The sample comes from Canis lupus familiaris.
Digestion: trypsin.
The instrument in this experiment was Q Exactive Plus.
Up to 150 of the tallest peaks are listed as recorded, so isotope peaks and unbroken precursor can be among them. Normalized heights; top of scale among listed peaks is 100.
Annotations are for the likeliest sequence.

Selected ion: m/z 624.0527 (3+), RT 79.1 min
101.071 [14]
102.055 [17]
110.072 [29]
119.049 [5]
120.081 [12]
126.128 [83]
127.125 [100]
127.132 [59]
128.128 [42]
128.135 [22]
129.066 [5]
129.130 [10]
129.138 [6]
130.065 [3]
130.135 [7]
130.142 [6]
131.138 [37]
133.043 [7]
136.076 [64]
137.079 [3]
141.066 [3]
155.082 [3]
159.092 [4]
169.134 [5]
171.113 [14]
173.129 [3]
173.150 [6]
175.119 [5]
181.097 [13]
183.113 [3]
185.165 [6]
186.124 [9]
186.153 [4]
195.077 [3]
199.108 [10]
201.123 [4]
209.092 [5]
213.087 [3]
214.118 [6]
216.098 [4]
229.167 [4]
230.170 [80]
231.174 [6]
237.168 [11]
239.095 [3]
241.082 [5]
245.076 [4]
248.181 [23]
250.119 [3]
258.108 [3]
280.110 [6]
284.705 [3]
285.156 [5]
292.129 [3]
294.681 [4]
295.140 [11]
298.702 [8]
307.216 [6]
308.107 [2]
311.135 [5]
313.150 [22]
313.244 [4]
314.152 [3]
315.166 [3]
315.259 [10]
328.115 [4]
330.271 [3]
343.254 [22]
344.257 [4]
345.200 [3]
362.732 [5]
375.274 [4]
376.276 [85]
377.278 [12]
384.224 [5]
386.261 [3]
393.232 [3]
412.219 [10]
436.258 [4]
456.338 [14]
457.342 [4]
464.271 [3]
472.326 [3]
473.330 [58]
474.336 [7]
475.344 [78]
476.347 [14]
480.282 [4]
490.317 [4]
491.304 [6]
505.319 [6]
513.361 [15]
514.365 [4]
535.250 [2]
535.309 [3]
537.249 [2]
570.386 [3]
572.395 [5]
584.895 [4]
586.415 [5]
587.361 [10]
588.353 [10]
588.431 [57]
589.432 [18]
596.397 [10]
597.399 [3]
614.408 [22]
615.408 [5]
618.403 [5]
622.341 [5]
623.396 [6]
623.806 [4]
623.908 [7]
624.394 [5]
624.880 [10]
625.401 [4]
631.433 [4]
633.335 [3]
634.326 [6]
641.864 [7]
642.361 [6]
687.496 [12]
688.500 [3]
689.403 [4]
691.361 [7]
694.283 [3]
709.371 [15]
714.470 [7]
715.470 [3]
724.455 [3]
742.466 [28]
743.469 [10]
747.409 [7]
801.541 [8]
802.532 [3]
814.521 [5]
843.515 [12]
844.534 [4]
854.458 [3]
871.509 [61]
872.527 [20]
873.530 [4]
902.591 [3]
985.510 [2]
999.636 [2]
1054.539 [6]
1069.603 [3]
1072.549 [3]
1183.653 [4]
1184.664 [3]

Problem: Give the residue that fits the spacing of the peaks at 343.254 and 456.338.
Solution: The residue matching the gap of 113.084 is leucine or isoleucine (L/I), residue mass 113.084.

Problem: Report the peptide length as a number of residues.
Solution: Number of residues: 13.

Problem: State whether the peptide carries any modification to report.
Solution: Affirmative: a TMT 6/10/11-plex tag on the N-terminus and a TMT 6/10/11-plex tag on K13.

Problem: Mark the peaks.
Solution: 376.276 = y1, 475.344 = y2, 588.431 = y3, 687.496 = y4, 801.541 = y5, 902.591 = y6, 999.636 = y7, 343.254 = b1, 456.338 = b2, 513.361 = b3, 614.408 = b4, 742.466 = b5, 871.509 = b6, 1069.603 = b8, 1183.653 = b9, 596.397 = b4-18, 724.455 = b5-18, 315.259 = a1, 586.415 = a4, 714.470 = a5, 843.515 = a6, 295.140 = internal PTN-18, 313.150 = internal PTN, 315.166 = internal TNV, 412.219 = internal PTNV, 101.071 = imm. Q, 102.055 = imm. E, 230.170 = intact tag, 126.128 = reporter, 127.125 = reporter, 127.132 = reporter, 128.128 = reporter, 128.135 = reporter, 129.130 = reporter, 129.138 = reporter, 130.135 = reporter, 130.142 = reporter, 131.138 = reporter, 231.174 = intact tag M+1, 314.152 = internal PTN M+1, 344.257 = b1 M+1, 377.278 = y1 M+1, 457.342 = b2 M+1, 476.347 = y2 M+1, 514.365 = b3 M+1, 589.432 = y3 M+1, 597.399 = b4-18 M+1, 615.408 = b4 M+1, 688.500 = y4 M+1, 715.470 = a5 M+1, 743.469 = b5 M+1, 1184.664 = b9 M+1

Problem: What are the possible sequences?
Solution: (+229.16)-ILGTQEPTNVIVK(+229.16)
Confidence: near certain, 99%
Other candidates: none
Probable co-eluting peptide: (+229.16)-YAASSYLSLTPNK(+229.16) (3+), giving 464.271 = b2, 490.317 = y2, 535.309 = b3, 622.341 = b4, 709.371 = b5, 1072.549 = b8